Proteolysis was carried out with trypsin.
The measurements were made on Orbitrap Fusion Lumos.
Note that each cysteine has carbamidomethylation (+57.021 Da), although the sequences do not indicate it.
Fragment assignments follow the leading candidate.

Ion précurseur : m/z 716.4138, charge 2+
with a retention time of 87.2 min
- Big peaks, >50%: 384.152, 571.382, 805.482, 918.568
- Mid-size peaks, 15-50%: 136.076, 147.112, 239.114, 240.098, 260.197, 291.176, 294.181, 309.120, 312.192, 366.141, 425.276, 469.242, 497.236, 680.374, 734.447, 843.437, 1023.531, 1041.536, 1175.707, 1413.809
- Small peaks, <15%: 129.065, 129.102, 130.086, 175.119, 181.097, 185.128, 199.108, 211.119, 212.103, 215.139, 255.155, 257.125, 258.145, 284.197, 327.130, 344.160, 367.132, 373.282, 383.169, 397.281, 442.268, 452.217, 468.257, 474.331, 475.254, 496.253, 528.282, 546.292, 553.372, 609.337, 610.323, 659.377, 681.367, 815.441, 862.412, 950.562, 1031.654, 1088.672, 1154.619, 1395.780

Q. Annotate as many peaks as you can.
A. 129.102 = y1-H2O, 130.086 = y1-NH3, 136.076 = Imm-Y, 147.112 = y1, 181.097 = internal PT-H2O, 185.128 = internal LA, 199.108 = internal PT, 215.139 = internal TL, 239.114 = b2-H2O, 240.098 = b2-NH3, 257.125 = b2, 258.145 = internal SGL, 260.197 = y2, 284.197 = internal GLL, 294.181 = internal PTL-H2O, 312.192 = internal PTL, 327.130 = b3-NH3, 344.160 = b3, 373.282 = y3, 383.169 = b4-H2O, 384.152 = b4-NH3, 425.276 = internal PTLL, 474.331 = y4, 475.254 = internal YPTL, 496.253 = b5-H2O, 497.236 = b5-NH3, 553.372 = y5-H2O, 571.382 = y5, 609.337 = b6-H2O, 610.323 = b6-NH3, 680.374 = b7-H2O, 734.447 = y6, 805.482 = y7, 843.437 = b8-H2O, 918.568 = y8, 1031.654 = y9, 1041.536 = b10-H2O, 1088.672 = y10, 1154.619 = b11-H2O, 1175.707 = y11

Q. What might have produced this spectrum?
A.
1) QQSGLLAYPTLLK, probability 99%

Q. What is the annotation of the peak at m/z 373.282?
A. The ion observed at m/z 373.282 is y3. It represents the last 3 residues (LLK), charge 1+.

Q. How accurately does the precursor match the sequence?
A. The m/z calculates to 716.4139, so the error is -0.2 ppm.

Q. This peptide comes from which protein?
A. CCDC113/CCDC96 coiled-coil domain-containing protein (g.19390, A0A1B6FZF4, Cuerna arida), residues 675 to 687.